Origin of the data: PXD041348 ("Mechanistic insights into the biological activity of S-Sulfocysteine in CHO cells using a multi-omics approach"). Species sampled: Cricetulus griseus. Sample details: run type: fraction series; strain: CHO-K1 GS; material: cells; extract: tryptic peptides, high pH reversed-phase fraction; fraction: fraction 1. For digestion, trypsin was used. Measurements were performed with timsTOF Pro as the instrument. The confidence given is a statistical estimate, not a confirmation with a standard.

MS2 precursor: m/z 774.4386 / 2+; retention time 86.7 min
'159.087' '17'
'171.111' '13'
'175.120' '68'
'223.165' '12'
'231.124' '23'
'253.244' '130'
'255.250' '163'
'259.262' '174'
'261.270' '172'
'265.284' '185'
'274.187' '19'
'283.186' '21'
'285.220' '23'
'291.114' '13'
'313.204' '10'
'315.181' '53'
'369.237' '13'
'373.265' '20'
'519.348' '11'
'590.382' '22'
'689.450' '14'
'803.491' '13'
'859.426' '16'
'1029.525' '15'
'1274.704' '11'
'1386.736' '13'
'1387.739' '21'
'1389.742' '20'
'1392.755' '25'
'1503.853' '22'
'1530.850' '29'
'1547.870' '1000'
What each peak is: y1 +R (175.120), y2 +V (274.187), y7 (859.426), y9 +AV (1029.525), b2 +(+304.21)-TI (519.348), b3 +A (590.382), b4 +V (689.450), b5 +N (803.491), b9 (1274.704), parent (1547.870)
Putative peptide: (+304.21)-TIAVNQVEDVR
ID confidence: highly likely
Precursor mass error: -0.8 ppm | Matched intensity: 50% | Precursor neutral mass: 1546.863 Da